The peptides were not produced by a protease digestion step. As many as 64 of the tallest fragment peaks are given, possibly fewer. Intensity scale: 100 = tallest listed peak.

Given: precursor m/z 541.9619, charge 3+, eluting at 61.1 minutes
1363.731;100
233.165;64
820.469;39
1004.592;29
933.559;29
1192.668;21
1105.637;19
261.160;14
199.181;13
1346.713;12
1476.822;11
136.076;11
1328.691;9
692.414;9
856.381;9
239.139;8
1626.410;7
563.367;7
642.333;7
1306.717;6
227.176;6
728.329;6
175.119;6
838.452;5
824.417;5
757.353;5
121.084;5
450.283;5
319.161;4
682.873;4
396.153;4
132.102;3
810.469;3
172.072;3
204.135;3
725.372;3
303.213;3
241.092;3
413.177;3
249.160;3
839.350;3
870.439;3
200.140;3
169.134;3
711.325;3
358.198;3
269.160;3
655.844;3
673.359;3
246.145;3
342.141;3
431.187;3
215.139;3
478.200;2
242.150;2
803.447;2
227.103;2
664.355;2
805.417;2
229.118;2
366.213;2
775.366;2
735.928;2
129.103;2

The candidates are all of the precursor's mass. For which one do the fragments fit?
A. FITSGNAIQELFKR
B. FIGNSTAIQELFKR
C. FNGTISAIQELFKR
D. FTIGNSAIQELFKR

Which one? B, FIGNSTAIQELFKR. A count of matched b and y ions gives 11 for A, 14 for B, 9 for C and 9 for D.

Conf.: near certain, 99%
Fragment annotation:
* 172.072 = internal-GN
* 175.119 = y1
* 233.165 = a2
* 242.150 = internal-IQ
* 261.160 = b2
* 303.213 = y2
* 450.283 = y3
* 563.367 = y4
* 673.359 = y12-18(2+)
* 692.414 = y5
* 803.447 = y6-17
* 820.469 = y6
* 933.559 = y7
* 1004.592 = y8
* 1105.637 = y9
* 1192.668 = y10
* 1306.717 = y11
* 1346.713 = y12-17
* 1363.731 = y12
* 1476.822 = y13